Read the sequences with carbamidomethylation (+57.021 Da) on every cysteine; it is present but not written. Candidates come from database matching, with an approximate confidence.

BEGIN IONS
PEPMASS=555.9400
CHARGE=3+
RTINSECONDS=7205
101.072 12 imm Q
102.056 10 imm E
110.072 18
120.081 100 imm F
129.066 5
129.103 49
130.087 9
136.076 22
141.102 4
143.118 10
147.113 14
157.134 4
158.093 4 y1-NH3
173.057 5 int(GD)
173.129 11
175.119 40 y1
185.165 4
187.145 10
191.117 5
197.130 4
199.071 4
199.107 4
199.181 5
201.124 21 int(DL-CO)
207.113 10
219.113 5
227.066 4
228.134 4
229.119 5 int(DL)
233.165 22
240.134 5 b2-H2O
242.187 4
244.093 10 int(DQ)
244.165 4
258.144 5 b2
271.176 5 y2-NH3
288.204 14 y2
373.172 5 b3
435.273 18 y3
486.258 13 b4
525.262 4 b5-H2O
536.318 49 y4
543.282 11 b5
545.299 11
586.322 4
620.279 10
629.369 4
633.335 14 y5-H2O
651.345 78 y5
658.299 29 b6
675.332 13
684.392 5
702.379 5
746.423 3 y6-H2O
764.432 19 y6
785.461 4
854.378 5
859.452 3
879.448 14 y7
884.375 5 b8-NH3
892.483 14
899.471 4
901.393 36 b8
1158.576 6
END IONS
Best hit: KEDLGDQDLDTFLR with an M+1 precursor - probable, 90%
Chemical formula: C71H113N19O27
Calculated mass: 1663.8053 Da
Intensity explained: 62%
Bonds covered: 12 of 13
Organism: Homo sapiens

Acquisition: Taxon: Homo sapiens. Cleavage enzyme: trypsin. The method of fragmentation was HCD.